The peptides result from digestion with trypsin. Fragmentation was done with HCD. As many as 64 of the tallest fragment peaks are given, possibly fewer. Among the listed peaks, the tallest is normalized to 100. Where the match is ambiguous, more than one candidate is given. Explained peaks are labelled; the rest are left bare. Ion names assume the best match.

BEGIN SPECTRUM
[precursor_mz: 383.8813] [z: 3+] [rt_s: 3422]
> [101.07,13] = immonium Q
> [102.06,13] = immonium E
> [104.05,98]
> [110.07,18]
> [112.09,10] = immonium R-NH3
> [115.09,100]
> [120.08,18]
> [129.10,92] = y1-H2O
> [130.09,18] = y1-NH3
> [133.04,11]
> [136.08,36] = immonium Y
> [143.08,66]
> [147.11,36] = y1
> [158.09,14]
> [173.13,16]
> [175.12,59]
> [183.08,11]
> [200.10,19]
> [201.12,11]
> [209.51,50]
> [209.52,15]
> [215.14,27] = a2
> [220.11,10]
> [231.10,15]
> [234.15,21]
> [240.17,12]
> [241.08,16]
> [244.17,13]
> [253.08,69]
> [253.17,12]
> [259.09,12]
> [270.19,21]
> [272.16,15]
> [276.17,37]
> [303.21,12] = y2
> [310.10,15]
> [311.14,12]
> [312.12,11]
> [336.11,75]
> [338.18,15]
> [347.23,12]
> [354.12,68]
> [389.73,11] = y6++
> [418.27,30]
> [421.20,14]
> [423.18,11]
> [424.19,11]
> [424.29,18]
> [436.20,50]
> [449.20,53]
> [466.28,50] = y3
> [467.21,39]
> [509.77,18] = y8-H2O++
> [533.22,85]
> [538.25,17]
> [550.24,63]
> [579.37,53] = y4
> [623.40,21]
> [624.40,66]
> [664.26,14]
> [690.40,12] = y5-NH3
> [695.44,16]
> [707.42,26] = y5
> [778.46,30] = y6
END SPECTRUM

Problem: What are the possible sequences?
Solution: IEEAQIYRK (confidence 0.99)

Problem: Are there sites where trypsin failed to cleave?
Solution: Cleavage did not occur after R8; the total is 1.

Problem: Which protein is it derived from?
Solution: Nitrilase and fragile histidine triad fusion protein NitFhit (NitFhit, O76464), residues 446 to 454.

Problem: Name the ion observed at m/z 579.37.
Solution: It is y4 at m/z 579.37: the last 4 residues (IYRK), charge 1+.

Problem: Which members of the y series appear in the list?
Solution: y1, y2, y3, y4, y5 and y6.